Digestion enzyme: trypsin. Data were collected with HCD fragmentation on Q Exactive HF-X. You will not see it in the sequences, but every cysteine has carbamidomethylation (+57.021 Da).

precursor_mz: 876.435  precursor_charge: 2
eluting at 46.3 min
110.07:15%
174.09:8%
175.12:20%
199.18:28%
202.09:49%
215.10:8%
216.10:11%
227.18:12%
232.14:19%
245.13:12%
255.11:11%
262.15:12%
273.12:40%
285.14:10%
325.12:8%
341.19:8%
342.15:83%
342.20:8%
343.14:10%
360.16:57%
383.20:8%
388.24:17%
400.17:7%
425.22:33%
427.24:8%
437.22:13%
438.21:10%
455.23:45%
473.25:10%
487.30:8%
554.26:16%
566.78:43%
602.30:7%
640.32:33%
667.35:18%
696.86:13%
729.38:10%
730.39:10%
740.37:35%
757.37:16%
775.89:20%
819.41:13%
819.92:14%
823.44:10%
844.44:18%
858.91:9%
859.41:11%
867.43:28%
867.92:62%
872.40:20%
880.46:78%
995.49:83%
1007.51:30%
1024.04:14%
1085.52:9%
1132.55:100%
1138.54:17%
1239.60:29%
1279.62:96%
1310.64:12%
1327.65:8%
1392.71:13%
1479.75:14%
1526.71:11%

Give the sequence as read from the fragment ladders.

The precursor appears at m/z 876.435 with charge 2+; its neutral mass is 1750.855 Da.

From the C-terminus, the y series, with water plus one proton (19.018) as its origin:
y1 175.12: +156.10 = R
y2 262.15: +87.03 = S
y3 425.22: +163.07 = Y
y4 554.26: +129.04 = E
y5 667.35: +113.09 = L/I
y? 823.44: +156.09 = a gap, perhaps R, or G + V
y? 880.46: +57.02 = G
y? 995.49: +115.03 = D
y? 1132.55: +137.06 = H
y? 1279.62: +147.07 = F
y? 1392.71: +113.09 = L/I
y? 1479.75: +87.04 = S
Subtracting the last y ion from MH+: 272.11 = a gap of unknown composition

Take a proton (1.007) as the start and read the b series from the N-terminus:
b2 202.09: +201.08 = a gap, perhaps N + S
b3 273.12: +71.03 = A
b4 360.16: +87.04 = S
b5 473.25: +113.09 = L/I
b7 757.37: +284.12 = a gap, perhaps F + H
b8 872.40: +115.03 = D
b? 1085.52: +213.12 = a gap, perhaps G + R, or N + V
b? 1327.65: +242.13 = a gap, perhaps E + L/I, or K + N
From the end of the b ladder to the whole peptide (MH+, less water): 406.20 = a gap of unknown composition

From these steps alone: <201.08>ASLFHDG<156.09>LEYSR. L stands for leucine or isoleucine, which have the same mass.

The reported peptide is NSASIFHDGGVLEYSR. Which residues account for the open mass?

NS accounts for the 201.08 gap (calc. 201.075).
GV accounts for the 156.09 gap (calc. 156.090).
Total: 1750.827 Da calculated, 1750.855 Da from the precursor.

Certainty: high
Peak assignments: y_1 at 175.12, y_2 at 262.15, y_3 at 425.22, y_4 at 554.26, y_5 at 667.35, y_7 at 823.44, y_8 at 880.46, y_9 at 995.49, y_10 at 1132.55, y_10^2 at 566.78, y_11 at 1279.62, y_11^2 at 640.32, y_12 at 1392.71, y_12^2 at 696.86, y_13 at 1479.75, y_13^2 at 740.37, y_14^2 at 775.89, y_15^2 at 819.41, b_2 at 202.09, b_3 at 273.12, b_4 at 360.16, b_5 at 473.25, b_7 at 757.37, b_8 at 872.40, b_11 at 1085.52, b_13 at 1327.65, b_3-H2O at 255.11, b_4-H2O at 342.15, b_5-H2O at 455.23, b_6-H2O at 602.30, a_2 at 174.09, a_3 at 245.13, a_7 at 729.38, p-H2O^2 at 867.43, p-NH3^2 at 867.92, internal FH at 285.14, internal FHD at 400.17, Imm-H at 110.07, y_15^2 M+1 at 819.92
Probable co-eluting peptide: LIDTATMYNNEVGVGR [z=2] - b_2 at 227.18, y_2 at 232.14, b_3 at 342.20, y_4 at 388.24, y_5 at 487.30, y_8 at 844.44, y_9 at 1007.51, y_10 at 1138.54, y_11 at 1239.60, y_12 at 1310.64, y_14 at 1526.71